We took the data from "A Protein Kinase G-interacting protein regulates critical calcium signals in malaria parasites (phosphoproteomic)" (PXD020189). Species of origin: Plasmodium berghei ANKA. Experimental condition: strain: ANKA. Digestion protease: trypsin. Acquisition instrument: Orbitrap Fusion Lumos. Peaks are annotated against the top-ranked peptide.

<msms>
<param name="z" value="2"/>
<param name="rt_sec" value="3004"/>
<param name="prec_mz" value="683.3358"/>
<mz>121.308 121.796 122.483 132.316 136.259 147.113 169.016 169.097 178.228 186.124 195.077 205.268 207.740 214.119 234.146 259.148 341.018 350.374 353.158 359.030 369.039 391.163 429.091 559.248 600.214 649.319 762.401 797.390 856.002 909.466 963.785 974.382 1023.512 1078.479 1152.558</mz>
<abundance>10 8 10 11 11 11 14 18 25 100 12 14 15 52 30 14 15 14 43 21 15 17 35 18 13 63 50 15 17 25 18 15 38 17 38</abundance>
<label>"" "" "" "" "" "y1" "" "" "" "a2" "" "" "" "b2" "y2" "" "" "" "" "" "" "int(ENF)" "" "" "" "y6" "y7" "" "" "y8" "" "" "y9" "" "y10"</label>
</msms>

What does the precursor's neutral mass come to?
1364.657 Da, where the mass equals 2 times (m/z − 1.00728).

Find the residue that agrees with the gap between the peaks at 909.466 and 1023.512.
The residue matching the gap of 114.046 is asparagine (N), residue mass 114.043.

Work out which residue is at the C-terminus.
Lysine (K).

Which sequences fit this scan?
NVENFISNDVSK (0.99)

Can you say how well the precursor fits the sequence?
A theoretical m/z of 683.3359 puts the error at -0.1 ppm.